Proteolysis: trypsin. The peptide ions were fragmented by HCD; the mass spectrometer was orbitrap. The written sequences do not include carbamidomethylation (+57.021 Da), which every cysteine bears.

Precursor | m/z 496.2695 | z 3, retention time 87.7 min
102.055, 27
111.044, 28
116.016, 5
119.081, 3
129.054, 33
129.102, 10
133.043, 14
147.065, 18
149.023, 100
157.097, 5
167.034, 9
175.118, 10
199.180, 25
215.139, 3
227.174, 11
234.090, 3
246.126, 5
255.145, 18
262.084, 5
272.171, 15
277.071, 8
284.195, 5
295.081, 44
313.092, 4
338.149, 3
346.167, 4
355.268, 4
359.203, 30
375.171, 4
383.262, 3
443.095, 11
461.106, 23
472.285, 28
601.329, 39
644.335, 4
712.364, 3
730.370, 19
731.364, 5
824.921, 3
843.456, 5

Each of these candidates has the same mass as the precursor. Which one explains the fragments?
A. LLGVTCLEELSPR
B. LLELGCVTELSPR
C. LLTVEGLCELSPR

Candidate A, LLGVTCLEELSPR. Ion types: b and y; matched: 11 for A, 6 for B and 6 for C.

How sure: 0.99
Annotated peaks: 601.329 is y5, 359.203 is y3, 472.285 is y4, 102.055 is immonium E, 199.180 is a2, 730.370 is y6, 255.145 is y2-NH3, 272.171 is y2, 133.043 is immonium C(cam), 227.174 is b2, 175.118 is y1, 843.456 is y7, 284.195 is b3, 644.335 is b6, 375.171 is TCL internal, 355.268 is a4, 712.364 is y6-H2O, 383.262 is b4